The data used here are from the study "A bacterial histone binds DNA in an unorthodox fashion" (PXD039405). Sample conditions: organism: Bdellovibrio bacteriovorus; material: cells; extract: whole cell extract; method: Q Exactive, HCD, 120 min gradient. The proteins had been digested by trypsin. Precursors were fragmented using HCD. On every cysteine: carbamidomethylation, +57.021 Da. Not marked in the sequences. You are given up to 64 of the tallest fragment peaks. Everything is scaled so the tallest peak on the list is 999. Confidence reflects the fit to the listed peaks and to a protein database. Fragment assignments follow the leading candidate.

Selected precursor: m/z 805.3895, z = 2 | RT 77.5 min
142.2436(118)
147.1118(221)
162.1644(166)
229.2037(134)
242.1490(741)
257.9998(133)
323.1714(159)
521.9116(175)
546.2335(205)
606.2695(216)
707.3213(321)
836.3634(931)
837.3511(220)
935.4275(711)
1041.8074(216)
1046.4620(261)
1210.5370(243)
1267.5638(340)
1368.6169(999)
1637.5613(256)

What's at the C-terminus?
Lysine, symbol K.

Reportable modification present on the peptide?
Negative.

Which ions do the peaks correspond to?
147.1118 (y1), 606.2695 (y5), 707.3213 (y6), 836.3634 (y7), 935.4275 (y8), 1210.5370 (y10), 1267.5638 (y11), 1368.6169 (y12), 242.1490 (b2), 1046.4620 (y9-NH3)

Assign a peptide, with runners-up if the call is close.
LQTGFQVETDQTDK - 99%